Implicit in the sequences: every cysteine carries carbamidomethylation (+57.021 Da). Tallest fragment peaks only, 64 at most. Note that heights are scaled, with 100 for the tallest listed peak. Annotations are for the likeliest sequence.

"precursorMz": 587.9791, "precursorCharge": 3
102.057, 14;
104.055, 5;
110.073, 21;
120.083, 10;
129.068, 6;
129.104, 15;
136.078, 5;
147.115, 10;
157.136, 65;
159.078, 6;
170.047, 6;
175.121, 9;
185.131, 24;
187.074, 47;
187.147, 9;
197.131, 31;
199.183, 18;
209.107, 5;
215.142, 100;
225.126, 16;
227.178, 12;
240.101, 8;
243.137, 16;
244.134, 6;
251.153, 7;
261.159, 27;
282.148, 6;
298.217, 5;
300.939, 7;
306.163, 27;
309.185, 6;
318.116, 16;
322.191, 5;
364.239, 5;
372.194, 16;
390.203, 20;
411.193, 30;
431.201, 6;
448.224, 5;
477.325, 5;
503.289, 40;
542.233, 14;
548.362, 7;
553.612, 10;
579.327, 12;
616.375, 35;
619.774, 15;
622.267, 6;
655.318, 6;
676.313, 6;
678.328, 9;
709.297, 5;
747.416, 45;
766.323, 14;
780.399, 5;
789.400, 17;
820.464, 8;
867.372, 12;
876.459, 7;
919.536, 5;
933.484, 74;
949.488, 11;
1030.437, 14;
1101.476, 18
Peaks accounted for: {"175.121": "y1", "306.163": "y2", "622.267": "y5", "709.297": "y6", "766.323": "y7", "867.372": "y8", "1030.437": "y9", "1101.476": "y10", "619.774": "y11++", "676.313": "y12++", "789.400": "y14++", "185.131": "b2", "298.217": "b3", "542.233": "y10-H2O++", "780.399": "y14-H2O++", "157.136": "a2", "322.191": "internal-LHA", "364.239": "internal-LLH", "477.325": "internal-LLLH", "104.055": "M immonium", "110.073": "H immonium", "136.078": "Y immonium"}
Best match: AILLLHAYTGSSNDMR [99%]
Modifications: none | Molecular formula: C76H124N22O24S | Calculated mass: 1760.8880 Da | Error: +15.6 ppm | Explained intensity: 29% | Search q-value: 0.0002 | Source protein: Alpha/beta fold hydrolase (RAK27_00835, A0AAW9JUP3) | Location: 18-33 | Precursor neutral mass: 1760.915 Da
Probably mixed in: EIGEMLLENK (2+, m/z 588.31): y1 147.115, b2 243.137, y2 261.159, y3 390.203, y4 503.289, y5 616.375, y6 747.416, y7 876.459, y8 933.484

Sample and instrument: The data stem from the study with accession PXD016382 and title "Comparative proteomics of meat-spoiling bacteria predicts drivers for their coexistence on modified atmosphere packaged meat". Sample conditions: material: bacterial cells; medium: meat simulation medium; time: exponential growth phase. The protein sample was treated with trypsin for digestion. Instrument: Q Exactive HF-X; fragmentation: HCD.